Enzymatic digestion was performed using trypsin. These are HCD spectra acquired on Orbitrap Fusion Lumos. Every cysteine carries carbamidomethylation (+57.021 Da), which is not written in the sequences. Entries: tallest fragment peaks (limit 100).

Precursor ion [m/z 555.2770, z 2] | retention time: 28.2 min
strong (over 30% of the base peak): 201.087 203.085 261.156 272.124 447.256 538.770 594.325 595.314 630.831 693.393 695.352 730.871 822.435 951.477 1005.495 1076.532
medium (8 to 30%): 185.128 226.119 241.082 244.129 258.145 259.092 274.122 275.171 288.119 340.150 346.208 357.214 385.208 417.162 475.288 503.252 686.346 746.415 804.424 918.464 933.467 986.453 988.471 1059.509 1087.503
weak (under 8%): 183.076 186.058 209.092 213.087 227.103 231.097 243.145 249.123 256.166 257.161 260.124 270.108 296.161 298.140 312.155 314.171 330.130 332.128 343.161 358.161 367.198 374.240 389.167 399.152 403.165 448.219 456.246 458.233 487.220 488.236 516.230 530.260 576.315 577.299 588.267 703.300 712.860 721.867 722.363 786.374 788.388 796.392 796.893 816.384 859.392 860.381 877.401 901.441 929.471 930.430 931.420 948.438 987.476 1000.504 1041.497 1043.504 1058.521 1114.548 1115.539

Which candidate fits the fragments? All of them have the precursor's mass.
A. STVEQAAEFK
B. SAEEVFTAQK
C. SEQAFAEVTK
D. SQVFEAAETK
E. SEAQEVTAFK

(B)
Totals of matched b and y ions: 1 for A, 10 for B, 0 for C, 0 for D and 3 for E.

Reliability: confident, 99%
Annotation: y2-H2O+ = 257.161, y2-NH3+ = 258.145, a3+ = 260.124, b3-H2O+ = 270.108, y2+ = 275.171, b3+ = 288.119, internal AEE = 330.130, internal EEV-H2O = 340.150, y3+ = 346.208, internal EEV = 358.161, a4+ = 389.167, b4-H2O+ = 399.152, b4+ = 417.162, y4+ = 447.256, internal FTAQ = 448.219, a5+ = 488.236, y9-NH3++ = 503.252, b5+ = 516.230, y5-H2O+ = 576.315, y5-NH3+ = 577.299, y5+ = 594.325, y6+ = 693.393, y7-H2O+ = 804.424, y7+ = 822.435, y8-H2O+ = 933.467, y8+ = 951.477, y9-NH3+ = 1005.495